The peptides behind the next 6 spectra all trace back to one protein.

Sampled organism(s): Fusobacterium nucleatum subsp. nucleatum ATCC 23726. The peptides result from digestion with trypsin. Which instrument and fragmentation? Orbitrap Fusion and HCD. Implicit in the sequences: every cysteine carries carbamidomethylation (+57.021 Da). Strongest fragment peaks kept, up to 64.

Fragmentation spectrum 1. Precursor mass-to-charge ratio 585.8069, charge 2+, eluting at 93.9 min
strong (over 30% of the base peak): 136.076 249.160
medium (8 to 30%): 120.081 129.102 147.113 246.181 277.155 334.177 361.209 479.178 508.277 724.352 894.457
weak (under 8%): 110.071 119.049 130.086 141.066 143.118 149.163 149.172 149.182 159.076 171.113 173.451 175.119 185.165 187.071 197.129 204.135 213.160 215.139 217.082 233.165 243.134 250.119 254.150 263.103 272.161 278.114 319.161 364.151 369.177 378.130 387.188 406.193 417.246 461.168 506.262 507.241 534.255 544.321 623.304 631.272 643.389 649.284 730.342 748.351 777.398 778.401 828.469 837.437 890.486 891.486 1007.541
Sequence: YLGLTDFDVK (confidence 99%)
Matched peaks:
ion	m/z
y1	147.113
y2	246.181
y3	361.209
y4	508.277
y5	623.304
y6	724.352
y7	837.437
y8	894.457
y9	1007.541
b2	277.155
b3	334.177
y1-H2O	129.102
y1-NH3	130.086
a2	249.160
int(LG-CO)	143.118
int(LG)	171.113
int(LT-H2O)	197.129
int(LT)	215.139
int(TD)	217.082
int(GLT-H2O)	254.150
int(DF)	263.103
int(GLT)	272.161
int(TDF)	364.151
int(DFD)	378.130
int(GLTD)	387.188
int(TDFD)	479.178
immonium F	120.081
immonium Y	136.076

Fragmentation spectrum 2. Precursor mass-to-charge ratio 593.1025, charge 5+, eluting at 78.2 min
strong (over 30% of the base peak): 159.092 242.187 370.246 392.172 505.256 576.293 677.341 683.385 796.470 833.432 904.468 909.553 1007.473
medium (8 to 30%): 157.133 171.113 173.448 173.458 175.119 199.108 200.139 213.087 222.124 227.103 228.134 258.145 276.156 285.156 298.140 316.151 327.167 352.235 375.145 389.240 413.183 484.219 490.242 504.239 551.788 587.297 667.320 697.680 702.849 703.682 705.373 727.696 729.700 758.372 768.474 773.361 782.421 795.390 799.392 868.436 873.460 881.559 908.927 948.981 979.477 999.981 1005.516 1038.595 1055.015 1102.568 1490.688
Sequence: LKQPEWAPDFGERAPHPTAGVTAIGCR (confidence 99%)
Matched peaks:
ion	m/z
y1	175.119
y3	392.172
y4	505.256
y5	576.293
y6	677.341
y8	833.432
y9	904.468
y10	1005.516
y11	1102.568
y11^2	551.788
y18^2	948.981
y20^2	1055.015
y20^3	703.682
b2	242.187
b3	370.246
b6	782.421
y3-NH3	375.145
b3-H2O	352.235
int(IG)	171.113
int(PT)	199.108
int(PD)	213.087
int(PE)	227.103
int(AGV)	228.134
int(GVT)	258.145
int(PTAG)	327.167
int(PEW)	413.183
int(PEWA)	484.219
int(FGER)	490.242
immonium W	159.092

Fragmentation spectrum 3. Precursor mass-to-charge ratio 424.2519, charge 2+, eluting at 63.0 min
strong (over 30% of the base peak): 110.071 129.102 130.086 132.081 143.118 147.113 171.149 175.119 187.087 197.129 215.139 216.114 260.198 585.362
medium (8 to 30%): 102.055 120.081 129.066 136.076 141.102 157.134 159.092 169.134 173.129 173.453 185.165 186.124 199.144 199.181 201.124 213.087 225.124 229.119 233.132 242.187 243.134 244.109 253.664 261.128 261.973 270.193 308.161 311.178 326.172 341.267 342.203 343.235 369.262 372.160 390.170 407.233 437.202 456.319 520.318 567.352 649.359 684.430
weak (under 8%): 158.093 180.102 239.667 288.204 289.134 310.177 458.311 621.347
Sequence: VVELM(+15.99)IK (confidence 99%)
Matched peaks:
ion	m/z
y1	147.113
y2	260.198
y3	407.233
y4	520.318
y5	649.359
b2	199.144
y1-H2O	129.102
y1-NH3	130.086
y2-H2O	242.187
y3-CH4SO	343.235
y4-CH4SO	456.319
y5-CH4SO	585.362
y6-CH4SO	684.430
b3-H2O	310.177
a2	171.149
int(VEL)	342.203
int(ELM(+15.99)-H2O)	372.160
int(ELM(+15.99))	390.170
immonium E	102.055

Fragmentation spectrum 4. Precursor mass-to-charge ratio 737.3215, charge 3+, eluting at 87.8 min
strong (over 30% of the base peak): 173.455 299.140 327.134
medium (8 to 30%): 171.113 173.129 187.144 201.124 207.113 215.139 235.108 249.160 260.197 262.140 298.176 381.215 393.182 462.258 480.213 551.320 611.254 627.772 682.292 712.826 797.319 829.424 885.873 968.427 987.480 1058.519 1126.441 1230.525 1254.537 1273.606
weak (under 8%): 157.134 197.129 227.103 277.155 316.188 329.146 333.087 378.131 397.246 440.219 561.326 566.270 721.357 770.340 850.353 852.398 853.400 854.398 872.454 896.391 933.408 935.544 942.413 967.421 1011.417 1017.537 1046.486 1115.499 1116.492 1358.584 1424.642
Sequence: YYLACDGIKDDVDAMSMDK (confidence 99%)
Matched peaks:
ion	m/z
y2	262.140
y3	393.182
y4	480.213
y5	611.254
y6	682.292
y7	797.319
y8	896.391
y9	1011.417
y10	1126.441
y11	1254.537
y11^2	627.772
y13	1424.642
y13^2	712.826
y14^2	770.340
y15^2	850.353
y16^2	885.873
y17^2	942.413
b2	327.134
b3	440.219
y17-H2O^2	933.408
a2	299.140
int(GI)	171.113
int(YL-CO)	249.160
int(YL)	277.155
int(CDG)	333.087

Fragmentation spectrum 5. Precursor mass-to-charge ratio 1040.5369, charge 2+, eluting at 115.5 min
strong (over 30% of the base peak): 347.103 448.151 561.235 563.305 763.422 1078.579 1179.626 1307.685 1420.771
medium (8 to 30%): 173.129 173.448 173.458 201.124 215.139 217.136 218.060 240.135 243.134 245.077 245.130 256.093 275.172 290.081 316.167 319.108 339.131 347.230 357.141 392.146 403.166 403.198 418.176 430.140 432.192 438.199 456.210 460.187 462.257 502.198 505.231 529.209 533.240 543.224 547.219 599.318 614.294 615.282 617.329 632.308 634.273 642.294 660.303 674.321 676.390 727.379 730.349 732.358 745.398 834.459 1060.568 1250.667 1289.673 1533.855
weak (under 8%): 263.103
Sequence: VTGCEIIGATPFASLTDSLK (confidence 99%)
Matched peaks:
ion	m/z
y3	347.230
y4	462.257
y5	563.305
y6	676.390
y7	763.422
y8	834.459
y10	1078.579
y11	1179.626
y12	1250.667
y13	1307.685
y14	1420.771
y15	1533.855
b2	201.124
b4	418.176
b5	547.219
b6	660.303
y10-H2O	1060.568
y13-H2O	1289.673
b3-H2O	240.135
b5-H2O	529.209
b6-H2O	642.294
a2	173.129
a6	632.308
int(LT)	215.139
int(PF-CO)	217.136
int(GC)	218.060
int(EI)	243.134
int(PF)	245.130
int(CE)	290.081
int(PFA)	316.167
int(TGC)	319.108
int(GCE)	347.103
int(CEI)	403.166
int(PFAS)	403.198
int(TGCE)	448.151
int(GCEI)	460.187
int(PFASLT)	617.329

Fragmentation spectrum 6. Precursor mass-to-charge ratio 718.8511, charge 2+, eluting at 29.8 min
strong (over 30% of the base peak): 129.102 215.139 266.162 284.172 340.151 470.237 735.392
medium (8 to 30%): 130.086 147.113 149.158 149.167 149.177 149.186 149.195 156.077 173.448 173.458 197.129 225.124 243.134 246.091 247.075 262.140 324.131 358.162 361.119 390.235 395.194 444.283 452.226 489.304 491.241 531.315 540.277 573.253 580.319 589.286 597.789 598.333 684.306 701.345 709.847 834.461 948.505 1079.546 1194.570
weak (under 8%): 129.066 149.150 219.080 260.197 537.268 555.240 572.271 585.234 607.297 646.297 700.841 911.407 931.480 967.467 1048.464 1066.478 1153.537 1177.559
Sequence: EIDMNVHKGEHK (confidence 99%)
Matched peaks:
ion	m/z
y1	147.113
y2	284.172
y4	470.237
y5	598.333
y6	735.392
y7	834.461
y8	948.505
y9	1079.546
y9^2	540.277
y10	1194.570
y10^2	597.789
b2	243.134
b3	358.162
b8	967.467
b10	1153.537
y1-H2O	129.102
y1-NH3	130.086
y2-H2O	266.162
y4-H2O	452.226
y5-H2O	580.319
y8-NH3	931.480
b2-H2O	225.124
b3-H2O	340.151
b5-H2O	585.234
b6-H2O	684.306
a2	215.139
precursor-H2O^2	709.847
int(DM-CO)	219.080
int(MN)	246.091
int(DM)	247.075
int(GEH)	324.131
int(DMN)	361.119

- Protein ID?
  glutamate formimidoyltransferase (ftcD, D5RBK0).

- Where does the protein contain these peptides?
  EIDMNVHKGEHK (72-83), LKQPEWAPDFGERAPHPTAGVTAIGCR (153-179), VTGCEIIGATPFASLTDSLK (259-278), YYLACDGIKDDVDAMSMDK (279-297), VVELMIK (298-304), YLGLTDFDVK (305-314).

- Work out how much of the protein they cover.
  The peptides include 95 of the 321 residues of the protein (30%).